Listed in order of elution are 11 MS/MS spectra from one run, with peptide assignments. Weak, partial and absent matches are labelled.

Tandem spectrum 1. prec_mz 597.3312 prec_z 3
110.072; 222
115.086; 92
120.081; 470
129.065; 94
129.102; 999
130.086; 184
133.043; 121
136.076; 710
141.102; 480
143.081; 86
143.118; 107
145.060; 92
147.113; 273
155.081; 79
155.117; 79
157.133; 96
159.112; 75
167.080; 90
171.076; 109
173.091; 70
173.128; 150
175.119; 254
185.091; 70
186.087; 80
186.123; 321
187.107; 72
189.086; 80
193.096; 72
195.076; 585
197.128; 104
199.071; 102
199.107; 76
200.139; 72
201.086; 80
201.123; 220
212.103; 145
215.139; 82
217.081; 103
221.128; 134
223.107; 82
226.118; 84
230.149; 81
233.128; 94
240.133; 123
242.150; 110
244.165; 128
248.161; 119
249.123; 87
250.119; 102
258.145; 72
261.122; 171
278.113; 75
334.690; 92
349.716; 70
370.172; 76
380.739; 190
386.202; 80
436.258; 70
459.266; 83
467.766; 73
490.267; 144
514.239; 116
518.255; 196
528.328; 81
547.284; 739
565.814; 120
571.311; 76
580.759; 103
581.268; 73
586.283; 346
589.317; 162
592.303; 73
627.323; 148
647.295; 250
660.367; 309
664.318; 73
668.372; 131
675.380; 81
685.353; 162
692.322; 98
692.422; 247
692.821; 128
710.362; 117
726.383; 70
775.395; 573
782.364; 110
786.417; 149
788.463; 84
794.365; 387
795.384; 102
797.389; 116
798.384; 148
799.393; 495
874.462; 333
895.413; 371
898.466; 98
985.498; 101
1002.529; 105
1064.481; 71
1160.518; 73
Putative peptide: [Carbamidomethyl]-KTKPYIQVDIGGGQTK (confidence 35%); else K[Carbamidomethyl]TKPYIQVDIGGGQTK (confidence 30%); else KTK[Carbamidomethyl]PYIQVDIGGGQTK (confidence 10%); else anything else (confidence 25%)
The fragments leave the site open.
Fragment ions (first sequence):
y1: 147.113
y2: 248.161
y5: 490.267
y6: 547.284
y7: 660.367
y8: 775.395
y9: 874.462
y10: 1002.529
b1: 186.123
b5: 675.380
b6: 788.463
b9++: 565.814
y1-H2O: 129.102
y1-NH3: 130.086
y2-H2O: 230.149
y10-NH3: 985.498
immonium Y: 136.076

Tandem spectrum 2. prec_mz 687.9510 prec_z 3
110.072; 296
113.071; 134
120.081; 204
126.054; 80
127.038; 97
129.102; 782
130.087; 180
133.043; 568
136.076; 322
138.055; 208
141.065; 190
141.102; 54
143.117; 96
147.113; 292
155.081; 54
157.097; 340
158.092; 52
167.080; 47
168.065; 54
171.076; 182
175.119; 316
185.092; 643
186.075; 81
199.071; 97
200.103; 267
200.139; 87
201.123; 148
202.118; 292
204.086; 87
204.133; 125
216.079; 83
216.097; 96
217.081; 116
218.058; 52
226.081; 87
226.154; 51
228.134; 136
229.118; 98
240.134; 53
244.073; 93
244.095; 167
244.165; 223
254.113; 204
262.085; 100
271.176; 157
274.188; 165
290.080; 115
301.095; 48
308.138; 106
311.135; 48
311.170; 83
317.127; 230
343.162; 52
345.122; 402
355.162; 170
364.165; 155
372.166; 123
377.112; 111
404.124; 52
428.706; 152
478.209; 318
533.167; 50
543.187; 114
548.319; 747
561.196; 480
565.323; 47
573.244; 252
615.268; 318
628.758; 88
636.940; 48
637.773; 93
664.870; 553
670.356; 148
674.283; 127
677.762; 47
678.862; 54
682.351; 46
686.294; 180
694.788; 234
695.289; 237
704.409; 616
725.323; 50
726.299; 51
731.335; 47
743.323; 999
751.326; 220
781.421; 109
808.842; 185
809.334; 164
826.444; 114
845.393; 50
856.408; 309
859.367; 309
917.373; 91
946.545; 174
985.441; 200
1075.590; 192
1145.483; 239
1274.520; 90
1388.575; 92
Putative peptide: [Delta:H(2)C(2)]-TGC[Carbamidomethyl]TDINEC[Carbamidomethyl]EIGAHNC[Carbamidomethyl]GK (confidence 90%)
Error: -1.9 ppm
Backbone bonds with an ion: 16 of 17
From protein: Fibrillin-1 (FBN1, P35555)
Protein positions: 1318-1335
Fragment ions:
y1: 147.113
y2: 204.133
y3: 364.165
y4: 478.209
y5: 615.268
y5++: 308.138
y6: 686.294
y7: 743.323
y7++: 372.166
y8: 856.408
y8++: 428.706
y9: 985.441
y10: 1145.483
y10++: 573.244
y11: 1274.520
y11++: 637.773
y12: 1388.575
y12++: 694.788
y13++: 751.326
y14++: 808.842
y15++: 859.367
b2: 185.092
b3: 345.122
b5: 561.196
b6: 674.283
b8: 917.373
y1-H2O: 129.102
y1-NH3: 130.087
y7-NH3: 726.299
y11-H2O++: 628.758
b2-H2O: 167.080
b5-H2O: 543.187
a2: 157.097
a3: 317.127
internal TD-H2O: 199.071
internal IN-CO: 200.139
internal DI-CO: 201.123
internal TD: 217.081
internal GC[Carbamidomethyl]: 218.058
internal IN: 228.134
internal DI: 229.118
internal C[Carbamidomethyl]T-H2O: 244.073
internal C[Carbamidomethyl]T: 262.085
internal EC[Carbamidomethyl]: 290.080
internal DIN: 343.162
internal C[Carbamidomethyl]TD: 377.112
internal NEC[Carbamidomethyl]: 404.124
internal NEC[Carbamidomethyl]E: 533.167
immonium H: 110.072
immonium C(cam): 133.043
y12++ M+1: 695.289

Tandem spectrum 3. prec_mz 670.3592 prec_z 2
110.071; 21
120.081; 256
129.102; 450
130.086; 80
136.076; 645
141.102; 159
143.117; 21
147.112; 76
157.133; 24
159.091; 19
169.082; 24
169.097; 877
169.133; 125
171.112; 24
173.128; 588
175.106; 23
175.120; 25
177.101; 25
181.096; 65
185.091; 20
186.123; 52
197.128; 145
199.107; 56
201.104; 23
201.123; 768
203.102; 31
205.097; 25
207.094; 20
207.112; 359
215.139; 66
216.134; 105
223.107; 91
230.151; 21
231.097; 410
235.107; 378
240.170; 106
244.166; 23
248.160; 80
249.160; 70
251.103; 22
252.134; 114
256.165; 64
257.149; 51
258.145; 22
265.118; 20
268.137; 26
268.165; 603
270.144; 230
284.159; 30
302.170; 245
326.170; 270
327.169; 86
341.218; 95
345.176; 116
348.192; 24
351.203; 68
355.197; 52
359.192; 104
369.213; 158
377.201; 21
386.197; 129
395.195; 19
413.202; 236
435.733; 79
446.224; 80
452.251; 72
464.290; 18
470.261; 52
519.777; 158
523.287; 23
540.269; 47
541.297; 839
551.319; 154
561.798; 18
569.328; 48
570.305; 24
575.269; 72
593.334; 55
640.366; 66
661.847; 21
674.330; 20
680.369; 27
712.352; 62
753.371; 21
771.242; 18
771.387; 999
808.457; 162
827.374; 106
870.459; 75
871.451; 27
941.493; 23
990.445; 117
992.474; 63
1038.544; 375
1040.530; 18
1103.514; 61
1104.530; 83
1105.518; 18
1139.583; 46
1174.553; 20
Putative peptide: SLTPAVPVESKPD (confidence 99%)
Error: +0.6 ppm
Backbone bonds with an ion: 10 of 12
From protein: Calpastatin (CAST, P20810)
Protein positions: 133-145
Fragment ions:
y2: 231.097
y3: 359.192
y4: 446.224
y5: 575.269
y6: 674.330
y7: 771.387
y7++: 386.197
y8: 870.459
y8++: 435.733
y9: 941.493
y10: 1038.544
y10++: 519.777
y11: 1139.583
y11++: 570.305
b2: 201.123
b3: 302.170
b5: 470.261
b6: 569.328
y7-H2O: 753.371
b3-H2O: 284.159
b5-H2O: 452.251
b6-H2O: 551.319
a2: 173.128
precursor-NH3++: 661.847
internal TPA-H2O: 252.134
internal PAV: 268.165
internal TPA: 270.144
internal PVE: 326.170
internal ESK-H2O: 327.169
internal ESK: 345.176
internal TPAV: 369.213
internal PVES: 413.202
internal PVESK: 541.297

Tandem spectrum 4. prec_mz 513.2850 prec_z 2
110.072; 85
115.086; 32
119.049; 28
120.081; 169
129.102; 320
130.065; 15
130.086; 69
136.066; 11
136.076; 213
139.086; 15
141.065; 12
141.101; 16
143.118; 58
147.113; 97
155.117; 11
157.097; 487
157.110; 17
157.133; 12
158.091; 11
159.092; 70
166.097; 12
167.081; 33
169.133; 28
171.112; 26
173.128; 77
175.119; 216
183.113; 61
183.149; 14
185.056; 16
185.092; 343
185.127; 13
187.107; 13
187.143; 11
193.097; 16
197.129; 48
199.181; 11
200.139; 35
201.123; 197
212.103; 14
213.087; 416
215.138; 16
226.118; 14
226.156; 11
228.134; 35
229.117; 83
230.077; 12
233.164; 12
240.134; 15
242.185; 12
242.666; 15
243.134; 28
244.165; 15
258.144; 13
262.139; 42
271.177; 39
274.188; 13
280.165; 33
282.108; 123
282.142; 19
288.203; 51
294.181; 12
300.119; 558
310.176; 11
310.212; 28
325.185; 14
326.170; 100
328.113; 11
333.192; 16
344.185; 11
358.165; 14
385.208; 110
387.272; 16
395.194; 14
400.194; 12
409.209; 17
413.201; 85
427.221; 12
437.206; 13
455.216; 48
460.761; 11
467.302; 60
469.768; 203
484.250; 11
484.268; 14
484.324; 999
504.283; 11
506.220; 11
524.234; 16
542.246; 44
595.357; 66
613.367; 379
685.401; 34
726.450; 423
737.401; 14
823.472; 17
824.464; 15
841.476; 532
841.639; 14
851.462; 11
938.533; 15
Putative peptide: no reliable match

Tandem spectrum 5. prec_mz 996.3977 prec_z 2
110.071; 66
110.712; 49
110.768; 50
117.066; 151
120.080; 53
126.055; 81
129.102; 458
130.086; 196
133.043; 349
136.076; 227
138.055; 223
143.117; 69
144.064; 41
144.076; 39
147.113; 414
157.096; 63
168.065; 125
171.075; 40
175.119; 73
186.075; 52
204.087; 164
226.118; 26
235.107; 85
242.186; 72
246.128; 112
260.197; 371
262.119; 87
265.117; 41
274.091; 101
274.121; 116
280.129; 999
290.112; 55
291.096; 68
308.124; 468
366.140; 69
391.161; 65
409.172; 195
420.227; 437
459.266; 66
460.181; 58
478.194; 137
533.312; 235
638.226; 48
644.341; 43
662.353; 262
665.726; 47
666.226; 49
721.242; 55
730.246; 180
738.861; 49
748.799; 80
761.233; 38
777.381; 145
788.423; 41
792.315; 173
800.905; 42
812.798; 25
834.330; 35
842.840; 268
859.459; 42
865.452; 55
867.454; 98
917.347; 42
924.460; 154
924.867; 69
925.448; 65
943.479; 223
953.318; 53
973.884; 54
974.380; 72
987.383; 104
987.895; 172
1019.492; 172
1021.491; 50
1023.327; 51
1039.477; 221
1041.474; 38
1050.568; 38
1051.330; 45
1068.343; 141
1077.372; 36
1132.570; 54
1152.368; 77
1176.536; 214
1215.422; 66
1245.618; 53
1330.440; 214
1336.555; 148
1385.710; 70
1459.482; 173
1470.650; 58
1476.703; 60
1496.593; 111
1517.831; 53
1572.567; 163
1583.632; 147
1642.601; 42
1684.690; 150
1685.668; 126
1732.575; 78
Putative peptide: [Carbamidomethyl]-SYTSC[Carbamidomethyl]C[Carbamidomethyl]HDFDELC[Carbamidomethyl]LK (confidence 55%); else anything else (confidence 45%)
Fragment ions:
y1: 147.113
y2: 260.197
y3: 420.227
y4: 533.312
y5: 662.353
y6: 777.381
y7: 924.460
y8: 1039.477
y9: 1176.536
y10: 1336.555
y11: 1496.593
y11++: 748.799
y12: 1583.632
y12++: 792.315
y13: 1684.690
y13++: 842.840
b2: 308.124
b3: 409.172
b7: 953.318
b8: 1068.343
b9: 1215.422
b10: 1330.440
b10++: 665.726
b11: 1459.482
b11++: 730.246
b12: 1572.567
b13: 1732.575
y1-H2O: 129.102
y1-NH3: 130.086
y2-H2O: 242.186
y5-H2O: 644.341
y13-NH3++: 834.330
b2-H2O: 290.112
b3-H2O: 391.161
b4-H2O: 478.194
b5-H2O: 638.226
b11-H2O++: 721.242
a1: 117.066
a2: 280.129
precursor-H2O++: 987.383
precursor-NH3++: 987.895
internal LC[Carbamidomethyl]-CO: 246.128
internal YT: 265.117
internal LC[Carbamidomethyl]: 274.121
immonium H: 110.071
immonium F: 120.080
immonium C(cam): 133.043
immonium Y: 136.076
b10++ M+1: 666.226

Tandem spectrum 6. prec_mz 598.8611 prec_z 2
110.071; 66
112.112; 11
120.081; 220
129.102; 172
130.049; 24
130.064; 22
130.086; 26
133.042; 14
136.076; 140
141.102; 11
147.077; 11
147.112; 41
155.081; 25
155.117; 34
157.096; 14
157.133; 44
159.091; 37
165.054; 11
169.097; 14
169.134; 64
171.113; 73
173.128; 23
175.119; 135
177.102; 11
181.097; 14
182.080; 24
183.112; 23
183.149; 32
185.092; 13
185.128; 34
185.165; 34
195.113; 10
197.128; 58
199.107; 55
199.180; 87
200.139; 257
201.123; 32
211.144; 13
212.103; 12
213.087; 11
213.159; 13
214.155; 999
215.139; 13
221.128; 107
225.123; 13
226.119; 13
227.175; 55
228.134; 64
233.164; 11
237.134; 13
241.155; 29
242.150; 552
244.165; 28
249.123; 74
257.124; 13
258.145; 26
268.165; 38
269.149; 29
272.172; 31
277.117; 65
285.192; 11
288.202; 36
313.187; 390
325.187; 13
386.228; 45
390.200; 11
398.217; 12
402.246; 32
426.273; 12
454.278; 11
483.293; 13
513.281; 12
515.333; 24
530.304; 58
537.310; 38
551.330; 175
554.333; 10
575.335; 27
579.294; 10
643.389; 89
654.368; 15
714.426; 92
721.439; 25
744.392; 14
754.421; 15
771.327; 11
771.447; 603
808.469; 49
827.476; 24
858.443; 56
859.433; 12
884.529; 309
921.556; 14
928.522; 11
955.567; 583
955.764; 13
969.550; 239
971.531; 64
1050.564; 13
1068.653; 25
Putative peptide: [Carbamidomethyl]-ALALGALQNIR (confidence 85%); else anything else (confidence 15%)
Error: +3.3 ppm
Backbone bonds with an ion: 10 of 10
From protein: Collagen alpha-1(XII) chain (COL12A1, Q99715)
Protein positions: 2385-2395
Fragment ions:
y1: 175.119
y2: 288.202
y3: 402.246
y4: 530.304
y5: 643.389
y6: 714.426
y7: 771.447
y7++: 386.228
y8: 884.529
y9: 955.567
y10: 1068.653
b2: 242.150
b3: 313.187
b4: 426.273
b5: 483.293
b6: 554.333
y4-NH3: 513.281
y7-NH3: 754.421
a2: 214.155
a3: 285.192
internal LA-CO: 157.133
internal LG: 171.113
internal LA: 185.128
internal NI-CO: 200.139
internal NI: 228.134

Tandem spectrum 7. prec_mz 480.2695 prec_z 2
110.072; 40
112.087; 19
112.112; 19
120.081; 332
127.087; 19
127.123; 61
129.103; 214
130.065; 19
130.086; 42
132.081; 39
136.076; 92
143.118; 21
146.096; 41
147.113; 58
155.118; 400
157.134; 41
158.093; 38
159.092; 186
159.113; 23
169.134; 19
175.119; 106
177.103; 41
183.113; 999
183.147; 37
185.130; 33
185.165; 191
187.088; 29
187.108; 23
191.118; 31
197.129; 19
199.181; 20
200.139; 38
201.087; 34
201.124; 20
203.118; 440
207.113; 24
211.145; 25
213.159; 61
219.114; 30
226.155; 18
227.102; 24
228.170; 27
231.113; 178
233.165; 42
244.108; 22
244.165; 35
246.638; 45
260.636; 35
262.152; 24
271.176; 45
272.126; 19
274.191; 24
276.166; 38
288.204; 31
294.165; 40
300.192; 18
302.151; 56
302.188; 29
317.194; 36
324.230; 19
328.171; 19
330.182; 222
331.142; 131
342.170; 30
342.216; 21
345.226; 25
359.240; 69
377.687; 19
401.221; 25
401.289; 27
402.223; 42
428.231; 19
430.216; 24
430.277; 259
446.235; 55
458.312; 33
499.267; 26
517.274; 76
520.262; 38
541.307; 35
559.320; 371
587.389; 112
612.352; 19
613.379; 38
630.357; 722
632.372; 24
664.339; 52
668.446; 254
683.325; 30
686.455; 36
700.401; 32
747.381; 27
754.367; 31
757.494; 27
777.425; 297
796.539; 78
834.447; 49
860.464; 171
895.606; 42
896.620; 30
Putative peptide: [Delta:H(2)C(2)]-VGFAEAARL (confidence 85%); else anything else (confidence 15%)
Error: +0.9 ppm
Backbone bonds with an ion: 7 of 8
From protein: Cathepsin D (CTSD, P07339)
Protein positions: 404-412
Fragment ions:
y2: 288.204
y3: 359.240
y4: 430.277
y5: 559.320
y6: 630.357
y7: 777.425
y8: 834.447
b2: 183.113
b3: 330.182
b4: 401.221
y2-NH3: 271.176
y3-NH3: 342.216
y5-H2O: 541.307
y6-H2O: 612.352
a2: 155.118
a3: 302.188
internal FA-CO: 191.118
internal AE: 201.087
internal FA: 219.114
internal AEA: 272.126
immonium R-NH3: 112.087
immonium F: 120.081

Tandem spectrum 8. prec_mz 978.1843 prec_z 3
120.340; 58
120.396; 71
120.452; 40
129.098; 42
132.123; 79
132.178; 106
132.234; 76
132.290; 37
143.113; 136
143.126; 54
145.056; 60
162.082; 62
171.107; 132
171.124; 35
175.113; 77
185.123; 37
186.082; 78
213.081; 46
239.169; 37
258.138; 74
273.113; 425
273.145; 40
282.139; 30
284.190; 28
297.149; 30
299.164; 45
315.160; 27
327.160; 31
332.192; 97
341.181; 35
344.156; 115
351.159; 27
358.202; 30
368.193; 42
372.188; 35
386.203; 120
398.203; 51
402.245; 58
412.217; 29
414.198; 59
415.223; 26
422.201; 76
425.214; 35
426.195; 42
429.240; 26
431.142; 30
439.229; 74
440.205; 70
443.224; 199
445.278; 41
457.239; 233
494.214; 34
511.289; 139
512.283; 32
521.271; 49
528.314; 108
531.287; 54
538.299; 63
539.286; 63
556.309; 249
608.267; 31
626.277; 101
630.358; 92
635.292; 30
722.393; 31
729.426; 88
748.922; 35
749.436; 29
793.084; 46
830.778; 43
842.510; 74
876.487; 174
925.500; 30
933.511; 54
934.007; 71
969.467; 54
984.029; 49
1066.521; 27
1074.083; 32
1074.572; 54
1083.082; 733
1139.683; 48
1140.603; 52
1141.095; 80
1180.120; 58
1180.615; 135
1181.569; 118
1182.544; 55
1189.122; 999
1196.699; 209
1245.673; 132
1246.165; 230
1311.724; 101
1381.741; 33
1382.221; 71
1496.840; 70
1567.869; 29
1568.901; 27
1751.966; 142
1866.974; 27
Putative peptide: AVSGQLPDPTTNPSAGKDGPSLLVVEQVR (confidence 99%)
Error: +0.3 ppm
Backbone bonds with an ion: 18 of 28
From protein: Leucine-rich repeat-containing protein 47 (LRRC47, Q8N1G4)
Protein positions: 526-554
Fragment ions:
y3: 402.245
y4: 531.287
y5: 630.358
y6: 729.426
y7: 842.510
y10: 1139.683
y11: 1196.699
y12: 1311.724
y14: 1496.840
y14++: 748.922
y15: 1567.869
y17: 1751.966
y17++: 876.487
y18++: 933.511
y19++: 984.029
y21++: 1083.082
y22++: 1140.603
y23++: 1189.122
y24++: 1245.673
y27++: 1381.741
b5: 443.224
b6: 556.309
b12: 1181.569
y21-H2O++: 1074.083
y21-NH3++: 1074.572
y23-H2O++: 1180.120
y23-NH3++: 1180.615
b5-H2O: 425.214
b5-NH3: 426.195
b6-H2O: 538.299
b6-NH3: 539.286
a6: 528.314
internal VSGQ: 372.188
internal SGQL: 386.203
internal KDGP: 398.203
internal PTTN: 414.198
internal PDPTTN: 626.277
y18++ M+1: 934.007
y22++ M+1: 1141.095
y24++ M+1: 1246.165

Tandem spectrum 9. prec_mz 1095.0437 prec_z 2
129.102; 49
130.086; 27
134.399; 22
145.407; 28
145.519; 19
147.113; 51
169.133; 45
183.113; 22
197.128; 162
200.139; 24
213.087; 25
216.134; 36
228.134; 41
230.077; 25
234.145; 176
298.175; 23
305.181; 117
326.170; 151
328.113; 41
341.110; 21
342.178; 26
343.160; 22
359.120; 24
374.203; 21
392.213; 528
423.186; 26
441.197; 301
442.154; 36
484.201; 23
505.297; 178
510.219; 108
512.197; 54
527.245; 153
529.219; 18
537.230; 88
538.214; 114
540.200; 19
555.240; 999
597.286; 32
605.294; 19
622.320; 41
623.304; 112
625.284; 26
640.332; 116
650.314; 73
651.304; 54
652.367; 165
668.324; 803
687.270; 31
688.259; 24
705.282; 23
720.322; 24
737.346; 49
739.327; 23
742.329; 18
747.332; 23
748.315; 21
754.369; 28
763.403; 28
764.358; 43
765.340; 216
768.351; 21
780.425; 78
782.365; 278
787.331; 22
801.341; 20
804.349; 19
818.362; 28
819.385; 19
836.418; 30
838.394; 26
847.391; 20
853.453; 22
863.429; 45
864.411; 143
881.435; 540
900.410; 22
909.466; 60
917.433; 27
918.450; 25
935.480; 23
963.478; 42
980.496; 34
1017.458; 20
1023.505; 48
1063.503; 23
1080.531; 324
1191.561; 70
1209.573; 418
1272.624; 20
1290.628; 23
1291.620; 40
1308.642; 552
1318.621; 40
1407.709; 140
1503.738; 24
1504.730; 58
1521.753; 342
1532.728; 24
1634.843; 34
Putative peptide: no reliable match

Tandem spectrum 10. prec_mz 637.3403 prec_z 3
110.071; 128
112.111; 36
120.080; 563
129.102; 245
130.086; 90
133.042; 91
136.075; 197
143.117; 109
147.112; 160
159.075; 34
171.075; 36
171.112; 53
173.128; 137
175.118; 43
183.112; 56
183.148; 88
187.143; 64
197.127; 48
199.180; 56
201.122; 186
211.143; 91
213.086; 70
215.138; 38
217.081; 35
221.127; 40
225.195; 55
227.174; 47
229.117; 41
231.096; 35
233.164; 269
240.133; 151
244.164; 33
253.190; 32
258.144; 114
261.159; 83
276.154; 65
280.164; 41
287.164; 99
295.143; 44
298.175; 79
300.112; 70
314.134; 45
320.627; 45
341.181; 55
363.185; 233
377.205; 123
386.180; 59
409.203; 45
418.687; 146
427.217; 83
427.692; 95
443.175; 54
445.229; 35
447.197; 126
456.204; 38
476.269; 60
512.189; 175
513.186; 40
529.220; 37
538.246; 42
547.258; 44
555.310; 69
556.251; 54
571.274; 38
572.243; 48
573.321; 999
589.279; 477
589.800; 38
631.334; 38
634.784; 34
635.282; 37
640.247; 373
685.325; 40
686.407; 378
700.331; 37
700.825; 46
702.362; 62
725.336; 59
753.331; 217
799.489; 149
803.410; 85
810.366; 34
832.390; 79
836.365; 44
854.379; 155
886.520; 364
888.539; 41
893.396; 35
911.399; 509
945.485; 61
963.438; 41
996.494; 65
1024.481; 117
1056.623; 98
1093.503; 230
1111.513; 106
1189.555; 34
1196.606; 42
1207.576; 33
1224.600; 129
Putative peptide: C[Pyro-carbamidomethyl]RPDQLTGLSLLPLSEK (confidence 75%); else anything else (confidence 25%)
Fragment ions:
y1: 147.112
y2: 276.154
y3: 363.185
y4: 476.269
y5: 573.321
y5++: 287.164
y6: 686.407
y7: 799.489
y8: 886.520
y10: 1056.623
b2: 300.112
b4: 512.189
b5: 640.247
b5++: 320.627
b6: 753.331
b7: 854.379
b7++: 427.692
b8: 911.399
b8++: 456.204
b9: 1024.481
b10: 1111.513
b11: 1224.600
y1-H2O: 129.102
y1-NH3: 130.086
y2-H2O: 258.144
y5-H2O: 555.310
b7-H2O: 836.365
b7-H2O++: 418.687
b8-H2O: 893.396
b8-H2O++: 447.197
b10-H2O: 1093.503
b10-H2O++: 547.258
b11-NH3: 1207.576
a6: 725.336
a9: 996.494
a11: 1196.606
precursor-H2O+++: 631.334
internal GL-CO: 143.117
internal TG: 159.075
internal GL: 171.112
internal LS-CO: 173.128
internal LS-H2O: 183.112
internal LP-CO: 183.148
internal LT-CO: 187.143
internal LT-H2O: 197.127
internal LL-CO: 199.180
internal LS: 201.122
internal LP: 211.143
internal PD: 213.086
internal LT: 215.138
internal SE: 217.081
internal LL: 227.174
internal PLS-H2O: 280.164
internal PLS: 298.175
internal PLSE: 427.217

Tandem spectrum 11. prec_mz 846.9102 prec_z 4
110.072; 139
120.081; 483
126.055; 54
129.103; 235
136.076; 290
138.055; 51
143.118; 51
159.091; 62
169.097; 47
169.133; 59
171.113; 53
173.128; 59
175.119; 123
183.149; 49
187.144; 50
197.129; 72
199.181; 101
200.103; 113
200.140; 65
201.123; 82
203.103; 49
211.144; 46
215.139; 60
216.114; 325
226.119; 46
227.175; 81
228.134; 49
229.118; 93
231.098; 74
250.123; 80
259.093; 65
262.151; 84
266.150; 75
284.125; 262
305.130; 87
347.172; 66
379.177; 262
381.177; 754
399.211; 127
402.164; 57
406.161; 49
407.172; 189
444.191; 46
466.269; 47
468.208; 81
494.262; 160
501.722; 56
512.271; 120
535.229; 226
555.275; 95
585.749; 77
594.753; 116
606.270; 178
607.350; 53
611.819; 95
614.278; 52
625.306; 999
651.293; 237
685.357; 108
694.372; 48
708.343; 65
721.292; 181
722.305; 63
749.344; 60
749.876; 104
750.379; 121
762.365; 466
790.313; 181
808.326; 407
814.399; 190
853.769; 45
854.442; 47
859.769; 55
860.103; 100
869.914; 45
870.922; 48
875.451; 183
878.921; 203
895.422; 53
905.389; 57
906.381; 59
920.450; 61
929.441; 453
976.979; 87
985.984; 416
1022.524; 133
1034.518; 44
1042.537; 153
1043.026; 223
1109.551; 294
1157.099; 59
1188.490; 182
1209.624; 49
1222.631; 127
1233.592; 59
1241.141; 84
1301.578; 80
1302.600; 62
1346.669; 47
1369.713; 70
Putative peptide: [Carbamidomethyl]-WYQADSPPADLLLTEEEFLSFLHPEHSR (confidence 75%); else anything else (confidence 25%)
Fragment ions:
y1: 175.119
y2: 262.151
y3: 399.211
y5: 625.306
y6: 762.365
y7: 875.451
y8: 1022.524
y9: 1109.551
y9++: 555.275
y10: 1222.631
y10++: 611.819
y11: 1369.713
y11++: 685.357
y12++: 749.876
y13++: 814.399
y14++: 878.921
y15++: 929.441
y16++: 985.984
y17++: 1042.537
y22+++: 859.769
b2: 407.172
b3: 535.229
b4: 606.270
b5: 721.292
b6: 808.326
b7: 905.389
b10: 1188.490
b11: 1301.578
y14-H2O++: 869.914
y16-H2O++: 976.979
b6-H2O: 790.313
a1: 216.114
a2: 379.177
internal PA: 169.097
internal LS-CO: 173.128
internal LT-CO: 187.144
internal LT-H2O: 197.129
internal LL-CO: 199.181
internal QA: 200.103
internal LS: 201.123
internal TE-CO: 203.103
internal LT: 215.139
internal LL: 227.175
internal DL: 229.118
internal TE: 231.098
internal EE: 259.093
internal PPA: 266.150
internal PAD: 284.125
internal PPAD: 381.177
internal QADS: 402.164
internal EEF: 406.161
internal PPADL: 494.262
internal PPADLL: 607.350
immonium H: 110.072
immonium F: 120.081
immonium Y: 136.076
immonium W: 159.091
y12++ M+1: 750.379
y22+++ M+1: 860.103

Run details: The analysed material came from Homo sapiens. The study asks which proteins glioblastoma cells secrete under hypoxia in a PERK-dependent way. Conditioned serum-free media from LN308 cells were collected after 72 h under hypoxia or normoxia, with or without the PERK inhibitor GSK2606414, and analysed by label-free shotgun proteomics. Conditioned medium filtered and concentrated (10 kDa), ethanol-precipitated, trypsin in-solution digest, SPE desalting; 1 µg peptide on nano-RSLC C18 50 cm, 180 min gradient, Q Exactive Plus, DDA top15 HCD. Sample details: strain: LN308 glioblastoma cell line; material: conditioned medium (secretome); medium: serum-free DMEM; extract: ethanol-precipitated proteins, tryptic digest. Proteins were subjected to digestion with trypsin. The fragments were produced by HCD.